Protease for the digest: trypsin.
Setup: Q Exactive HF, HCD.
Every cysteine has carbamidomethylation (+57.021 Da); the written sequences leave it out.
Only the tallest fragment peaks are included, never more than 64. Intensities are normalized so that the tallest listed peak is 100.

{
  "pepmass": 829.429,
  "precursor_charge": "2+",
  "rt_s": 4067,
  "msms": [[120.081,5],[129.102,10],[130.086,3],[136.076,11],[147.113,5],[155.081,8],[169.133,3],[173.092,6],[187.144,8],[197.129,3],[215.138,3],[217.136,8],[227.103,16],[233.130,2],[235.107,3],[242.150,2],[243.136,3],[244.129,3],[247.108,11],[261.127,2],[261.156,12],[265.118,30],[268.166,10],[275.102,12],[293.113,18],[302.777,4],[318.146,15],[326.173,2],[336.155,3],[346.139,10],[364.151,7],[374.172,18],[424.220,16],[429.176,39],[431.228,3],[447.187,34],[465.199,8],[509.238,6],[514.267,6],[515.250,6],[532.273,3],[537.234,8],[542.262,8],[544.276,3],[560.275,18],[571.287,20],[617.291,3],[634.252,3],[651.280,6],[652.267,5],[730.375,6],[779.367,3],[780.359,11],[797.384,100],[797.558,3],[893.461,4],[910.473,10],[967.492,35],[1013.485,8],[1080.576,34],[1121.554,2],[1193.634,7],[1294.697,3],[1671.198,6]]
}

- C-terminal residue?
  K (lysine).

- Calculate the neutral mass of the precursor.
  1656.843 Da, calculated as (m/z − 1.00728) × 2.

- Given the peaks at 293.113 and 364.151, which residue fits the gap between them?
  Observed 71.038, residue mass 71.037, matched to alanine (A).

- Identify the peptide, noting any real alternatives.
  EYATIIGIPEFYNK [secure, 99%]

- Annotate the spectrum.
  [(797.384, "y6"), (967.492, "y8"), (447.187, "b4-18"), (1080.576, "y9"), (265.118, "a2"), (571.287, "y4"), (293.113, "b2"), (374.172, "internal PEF"), (560.275, "b5-18"), (424.220, "y3"), (227.103, "internal PE"), (261.156, "y2"), (275.102, "b2-18"), (136.076, "immonium Y"), (780.359, "y6-17"), (129.102, "y1-18"), (910.473, "y7"), (346.139, "b3-18"), (268.166, "internal GIP"), (465.199, "b4"), (155.081, "internal AT-18"), (187.144, "internal TI-28"), (537.234, "internal PEFY"), (364.151, "b3"), (651.280, "internal PEFYN"), (730.375, "b7-18"), (173.092, "internal AT"), (147.113, "y1"), (120.081, "immonium F"), (532.273, "y9-17^2+"), (235.107, "internal YA"), (215.138, "internal TI"), (1294.697, "y11"), (130.086, "y1-17"), (244.129, "y2-17"), (779.367, "y6-18"), (336.155, "a3"), (197.129, "internal TI-18")]

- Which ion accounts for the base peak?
  The peak at m/z 797.384 belongs to y6, i.e. the last 6 residues (PEFYNK), charge 1+.

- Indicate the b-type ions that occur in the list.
  b2, b3 and b4.

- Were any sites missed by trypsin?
  There are none.